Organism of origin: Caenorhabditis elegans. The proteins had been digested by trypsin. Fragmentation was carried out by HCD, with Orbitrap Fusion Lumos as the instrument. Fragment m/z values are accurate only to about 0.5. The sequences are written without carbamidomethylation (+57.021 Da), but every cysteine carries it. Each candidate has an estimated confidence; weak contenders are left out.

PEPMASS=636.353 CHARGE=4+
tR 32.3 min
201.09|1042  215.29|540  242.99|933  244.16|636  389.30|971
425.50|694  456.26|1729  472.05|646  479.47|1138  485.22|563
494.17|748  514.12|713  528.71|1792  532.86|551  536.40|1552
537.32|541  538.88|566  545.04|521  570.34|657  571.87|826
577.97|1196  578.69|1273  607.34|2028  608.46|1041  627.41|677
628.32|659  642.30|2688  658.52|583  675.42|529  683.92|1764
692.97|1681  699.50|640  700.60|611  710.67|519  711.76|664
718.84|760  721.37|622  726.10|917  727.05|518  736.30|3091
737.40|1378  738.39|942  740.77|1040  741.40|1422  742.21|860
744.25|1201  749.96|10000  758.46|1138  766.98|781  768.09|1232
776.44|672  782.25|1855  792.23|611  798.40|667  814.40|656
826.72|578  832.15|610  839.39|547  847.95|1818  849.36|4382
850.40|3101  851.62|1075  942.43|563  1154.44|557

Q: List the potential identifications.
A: {"KKVTLEDQIVQTNPVLEAFGNAK": "99%"}

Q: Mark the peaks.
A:
m/z 389.30: y4
m/z 536.40: y5 +F
m/z 607.34: y6 +A
m/z 736.30: y7 +E
m/z 849.36: y8 +L
m/z 744.25: y14^2
m/z 570.34: b5
m/z 699.50: b6 +E
m/z 814.40: b7 +D
m/z 942.43: b8 +Q
m/z 528.71: b9^2 +I
m/z 577.97: b10^2 +V
m/z 642.30: b11^2 +Q
m/z 847.95: b15^2
m/z 201.09: y2-17
m/z 537.32: y5 13C
m/z 608.46: y6 13C
m/z 737.40: y7 13C

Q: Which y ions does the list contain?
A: y4, y5, y6, y7, y8 and y14.